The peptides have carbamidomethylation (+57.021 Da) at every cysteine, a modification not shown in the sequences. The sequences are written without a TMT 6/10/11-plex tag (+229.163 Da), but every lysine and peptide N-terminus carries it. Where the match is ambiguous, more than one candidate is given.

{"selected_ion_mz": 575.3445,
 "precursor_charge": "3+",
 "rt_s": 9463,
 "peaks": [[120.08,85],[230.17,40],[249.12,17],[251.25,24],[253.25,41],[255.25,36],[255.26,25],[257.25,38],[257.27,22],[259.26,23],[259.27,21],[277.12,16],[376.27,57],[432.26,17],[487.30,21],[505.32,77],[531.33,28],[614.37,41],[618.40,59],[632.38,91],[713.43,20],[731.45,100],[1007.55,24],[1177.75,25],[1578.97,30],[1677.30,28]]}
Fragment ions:
y1 +K	376.27
y2 +E	505.32
y3 +L	618.40
b2 +TT	432.26
b3 +V	531.33
b4 +T	632.38
b5 +V	731.45
b7 +FE	1007.55
y2-H2O	487.30
b4-H2O	614.37
b5-H2O	713.43
internal FE-CO	249.12
internal FE	277.12
imm F	120.08
cleaved tag	230.17
Best candidate: TTVTVFEVLEK
Confidence: confident
Error: -3.3 ppm; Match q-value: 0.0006; Taxon: Mytilus galloprovincialis; Observed mass: 1723.012 Da

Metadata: Sample origin: Mytilus galloprovincialis. Recorded for this sample: material: oocytes; multiplexed conditions: seawater control, DMSO 1.5 M, ethylene glycol 1.5 M, each cryoprotectant with flash freezing or monitored slow freezing; fraction: 5. Proteins were cut into peptides with trypsin. These spectra were measured on LTQ Orbitrap Elite.